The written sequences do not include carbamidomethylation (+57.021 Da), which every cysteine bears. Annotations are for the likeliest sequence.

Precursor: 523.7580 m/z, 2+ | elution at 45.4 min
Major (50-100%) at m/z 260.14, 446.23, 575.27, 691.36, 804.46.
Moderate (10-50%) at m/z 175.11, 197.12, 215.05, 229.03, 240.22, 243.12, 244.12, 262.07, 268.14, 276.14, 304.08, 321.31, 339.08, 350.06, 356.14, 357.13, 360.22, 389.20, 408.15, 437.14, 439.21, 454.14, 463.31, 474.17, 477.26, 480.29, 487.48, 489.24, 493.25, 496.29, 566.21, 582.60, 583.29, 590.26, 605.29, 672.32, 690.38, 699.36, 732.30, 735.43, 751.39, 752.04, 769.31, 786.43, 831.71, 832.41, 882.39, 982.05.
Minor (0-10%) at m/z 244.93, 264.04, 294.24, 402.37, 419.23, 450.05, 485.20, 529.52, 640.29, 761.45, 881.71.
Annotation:
243.12 → b2
260.14 → y2
339.08 → b3-H2O
357.13 → b3
389.20 → y3
446.23 → y4
454.14 → b4-H2O
575.27 → y5
583.29 → b5-H2O
640.29 → b6-H2O
672.32 → y6-H2O
690.38 → y6
769.31 → b7-H2O
804.46 → y7
882.39 → b8-H2O
ID: ELNDEGELK - near certain, 99%
Modified residues: none
Formula: C43H71N11O19
Mass error: +8.3 ppm
Bond coverage: 6 of 8
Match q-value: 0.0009
Protein's organism: Leishmania donovani
Precursor neutral mass: 1045.501 Da
Residues whose order the peaks leave open: E1-L2, L8-K9

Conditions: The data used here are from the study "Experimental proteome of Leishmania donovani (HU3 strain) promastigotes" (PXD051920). The sample comes from Leishmania donovani. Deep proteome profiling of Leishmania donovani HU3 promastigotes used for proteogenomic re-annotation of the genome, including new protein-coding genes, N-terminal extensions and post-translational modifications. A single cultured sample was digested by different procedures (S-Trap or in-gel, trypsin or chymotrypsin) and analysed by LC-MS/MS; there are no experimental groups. Conditions of this sample: strain: HU3; material: promastigote cells; time: mid-logarithmic growth phase; medium: RPMI with 10% fetal bovine serum and hemin. Enzyme used for proteolysis: trypsin. Spectra from LTQ Orbitrap Velos. The fragment scans are low resolution (about ±0.5 m/z).